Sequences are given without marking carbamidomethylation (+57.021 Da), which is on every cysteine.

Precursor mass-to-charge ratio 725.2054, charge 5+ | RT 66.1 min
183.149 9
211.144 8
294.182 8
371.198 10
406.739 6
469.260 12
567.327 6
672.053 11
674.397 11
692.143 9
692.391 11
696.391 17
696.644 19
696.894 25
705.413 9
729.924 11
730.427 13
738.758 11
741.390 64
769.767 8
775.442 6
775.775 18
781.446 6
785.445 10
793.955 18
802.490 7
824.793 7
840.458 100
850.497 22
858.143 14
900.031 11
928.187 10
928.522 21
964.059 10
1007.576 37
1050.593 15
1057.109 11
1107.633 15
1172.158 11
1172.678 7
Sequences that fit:
1. VALRGEDVPLTEQTVSQVLQSAKEQIKWSLLR 99%
PTMs: none | Elemental formula: C160H269N45O50 | Theoretical neutral mass: 3620.9890 Da | Error: +0.4 ppm | Bond coverage: 16 of 31 | Source protein: Coatomer subunit zeta-1 (COPZ1, P61923) | Measured neutral mass: 3620.991 Da | Residues whose order the peaks leave open: V1-D7, T11-E12, S21-K23, E24-I26, W28-R32
Assignments: 674.40 (y5); 802.49 (y6); 1172.68 (y9); 729.92 (y12(2+)); 793.96 (y13(2+)); 850.50 (y14(2+)); 900.03 (y15(2+)); 964.06 (y16(2+)); 1007.58 (y17(2+)); 672.05 (y17(3+)); 1057.11 (y18(2+)); 1107.63 (y19(2+)); 738.76 (y19(3+)); 781.45 (y20(3+)); 858.14 (y22(3+)); 928.19 (y24(3+)); 741.39 (b7); 371.20 (b7(2+)); 840.46 (b8); 469.26 (b9(2+)); 1050.59 (b10); 785.45 (y13-NH3(2+)); 183.15 (internal-PL-CO); 211.14 (internal-PL); 730.43 (y12(2+) M+1); 928.52 (y24(3+) M+1)

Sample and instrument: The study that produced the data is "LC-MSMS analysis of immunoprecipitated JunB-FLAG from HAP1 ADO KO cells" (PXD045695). Species of origin: Homo sapiens. The study asks whether N-terminal cysteine proteins are acetylated by NatA or oxidised by the oxygen-sensing enzyme ADO. Here, FLAG-tagged JunB was immunoprecipitated from ADO knockout HAP1 cells treated with control siRNA or siRNA against NAA10 or NAA20, with two biological replicates each. The JunB N-terminal acetylation status was then determined by LC-MS/MS. Conditions of this sample: strain: HAP1; material: cells; genotype: ADO knockout, transfected with JUNB-FLAG plasmid; health: chronic myelogenous leukemia derived cell line; treatment: non-targeting control siRNA; dose: 25 nM siRNA; medium: IMDM; extract: JUNB-FLAG immunoprecipitation (Flag-Trap), Arg-C digest. Instrument and fragmentation method: Orbitrap Eclipse, HCD.